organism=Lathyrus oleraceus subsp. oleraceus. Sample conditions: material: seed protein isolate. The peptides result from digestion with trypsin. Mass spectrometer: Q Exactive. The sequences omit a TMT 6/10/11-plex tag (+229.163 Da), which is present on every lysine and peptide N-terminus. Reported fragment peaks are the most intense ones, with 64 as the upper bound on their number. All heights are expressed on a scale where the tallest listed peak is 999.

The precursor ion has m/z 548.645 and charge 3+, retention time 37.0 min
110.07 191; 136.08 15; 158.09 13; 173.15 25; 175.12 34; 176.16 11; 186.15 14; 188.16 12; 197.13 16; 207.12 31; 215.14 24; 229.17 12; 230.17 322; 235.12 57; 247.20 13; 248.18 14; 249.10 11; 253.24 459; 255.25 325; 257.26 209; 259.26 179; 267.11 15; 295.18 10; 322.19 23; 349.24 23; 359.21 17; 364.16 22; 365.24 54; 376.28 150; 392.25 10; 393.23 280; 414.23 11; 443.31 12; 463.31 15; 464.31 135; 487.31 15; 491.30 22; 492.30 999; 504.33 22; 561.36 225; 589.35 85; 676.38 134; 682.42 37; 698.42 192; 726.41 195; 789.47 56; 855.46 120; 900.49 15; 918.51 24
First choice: YVPHEIDGQK
Probability correct: 0.99
Modifications: only the fixed ones | Chemical formula: C69[13C]8H120N16[15N]2O21 | Calculated mass: 1642.9085 Da | Matched intensity: 69% | Bond coverage: 9 of 9 | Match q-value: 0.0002 | Protein's organism: Pisum sativum | Measured neutral mass: 1642.913 Da
Peaks accounted for:
110.07 191 "immonium H"; 136.08 15 "immonium Y"; 158.09 13 "none"; 173.15 25 "none"; 175.12 34 "none"; 176.16 11 "none"; 186.15 14 "none"; 188.16 12 "none"; 197.13 16 "int. VP"; 207.12 31 "int. PH-CO"; 215.14 24 "none"; 229.17 12 "none"; 230.17 322 "intact tag"; 235.12 57 "int. PH"; 247.20 13 "none"; 248.18 14 "none"; 249.10 11 "int. HE-H2O"; 253.24 459 "none"; 255.25 325 "none"; 257.26 209 "none"; 259.26 179 "none"; 267.11 15 "int. HE"; 295.18 10 "none"; 322.19 23 "none"; 349.24 23 "none"; 359.21 17 "none"; 364.16 22 "int. PHE"; 365.24 54 "a1"; 376.28 150 "y1"; 392.25 10 "none"; 393.23 280 "b1"; 414.23 11 "none"; 443.31 12 "none"; 463.31 15 "none"; 464.31 135 "a2"; 487.31 15 "y2-NH3"; 491.30 22 "none"; 492.30 999 "b2"; 504.33 22 "y2"; 561.36 225 "y3"; 589.35 85 "b3"; 676.38 134 "y4"; 682.42 37 "none"; 698.42 192 "a4"; 726.41 195 "b4"; 789.47 56 "y5"; 855.46 120 "b5"; 900.49 15 "y6-H2O"; 918.51 24 "y6"